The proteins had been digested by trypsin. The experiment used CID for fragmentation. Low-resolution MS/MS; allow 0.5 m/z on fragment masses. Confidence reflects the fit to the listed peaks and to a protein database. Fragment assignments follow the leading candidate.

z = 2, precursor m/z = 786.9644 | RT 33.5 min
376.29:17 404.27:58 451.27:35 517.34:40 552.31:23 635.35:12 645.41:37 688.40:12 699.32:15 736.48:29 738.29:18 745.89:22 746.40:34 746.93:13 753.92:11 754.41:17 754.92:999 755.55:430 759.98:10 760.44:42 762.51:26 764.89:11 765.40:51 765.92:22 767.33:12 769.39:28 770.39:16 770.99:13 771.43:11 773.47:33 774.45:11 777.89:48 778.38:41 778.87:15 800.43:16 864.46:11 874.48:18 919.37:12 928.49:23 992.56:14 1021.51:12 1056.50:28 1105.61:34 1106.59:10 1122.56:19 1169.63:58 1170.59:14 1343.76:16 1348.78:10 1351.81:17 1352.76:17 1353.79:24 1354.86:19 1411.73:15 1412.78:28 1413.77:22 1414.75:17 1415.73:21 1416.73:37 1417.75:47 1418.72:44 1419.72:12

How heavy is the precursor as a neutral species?
The neutral mass is 1571.914 Da, from (m/z − 1.00728) × 2.

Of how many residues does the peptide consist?
Number of residues: 8.

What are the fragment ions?
y1 +K[TMTpro]	451.27
y2 +T	552.31
y5 +QTM[Oxidation]	928.49
y6 +Q	1056.50
y7 +L	1169.63
b1 +[TMTpro]-V	404.27
b2 +L	517.34
b3 +Q	645.41
b4 +Q	773.47
b4-H2O	755.55
b7-NH3	1105.61
prec-H2O++	777.89
b4 M+1	774.45
b7-NH3 M+1	1106.59
y7 M+1	1170.59

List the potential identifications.
[TMTpro]-VLQQTM[Oxidation]TK[TMTpro]
Probability: 0.99

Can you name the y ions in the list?
y1, y2, y5, y6 and y7.

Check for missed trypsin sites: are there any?
Zero.

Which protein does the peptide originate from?
Mitochondrial genome maintenance exonuclease 1 (MGME1, Q9BQP7), residues 136 to 143.